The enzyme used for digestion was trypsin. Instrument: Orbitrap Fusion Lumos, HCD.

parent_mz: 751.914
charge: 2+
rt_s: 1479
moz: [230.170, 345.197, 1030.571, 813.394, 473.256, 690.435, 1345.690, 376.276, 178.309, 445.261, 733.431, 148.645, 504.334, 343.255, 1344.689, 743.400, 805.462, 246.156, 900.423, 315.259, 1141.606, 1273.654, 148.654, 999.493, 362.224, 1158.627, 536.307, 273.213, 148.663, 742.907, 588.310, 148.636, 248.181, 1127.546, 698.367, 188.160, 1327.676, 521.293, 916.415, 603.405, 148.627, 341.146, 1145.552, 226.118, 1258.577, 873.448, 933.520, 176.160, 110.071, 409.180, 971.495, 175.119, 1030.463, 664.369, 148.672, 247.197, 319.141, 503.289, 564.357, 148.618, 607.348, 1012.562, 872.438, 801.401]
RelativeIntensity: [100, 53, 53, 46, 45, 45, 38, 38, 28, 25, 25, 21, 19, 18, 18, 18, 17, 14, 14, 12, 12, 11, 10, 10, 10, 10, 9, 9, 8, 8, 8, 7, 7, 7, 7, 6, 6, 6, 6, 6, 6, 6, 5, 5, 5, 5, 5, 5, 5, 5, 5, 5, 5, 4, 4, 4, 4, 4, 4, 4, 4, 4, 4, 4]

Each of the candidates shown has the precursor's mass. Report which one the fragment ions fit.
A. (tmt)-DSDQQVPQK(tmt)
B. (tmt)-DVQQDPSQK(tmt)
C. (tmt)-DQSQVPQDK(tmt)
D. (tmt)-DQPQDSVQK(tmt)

D - (tmt)-DQPQDSVQK(tmt). Matched fragment ions of the b and y series: 7 for A, 6 for B, 6 for C and 15 for D.

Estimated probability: 99%
Peak labels:
376.276,y1
504.334,y2
603.405,y3
690.435,y4
805.462,y5
933.520,y6
1030.571,y7
1158.627,y8
345.197,b1
473.256,b2
698.367,b4
813.394,b5
900.423,b6
999.493,b7
1127.546,b8
1012.562,y7-H2O
1141.606,y8-NH3
445.261,a2
971.495,a7
742.907,p-H2O(2+)
743.400,p-NH3(2+)
226.118,int(QP)
341.146,int(PQD)
230.170,whole tag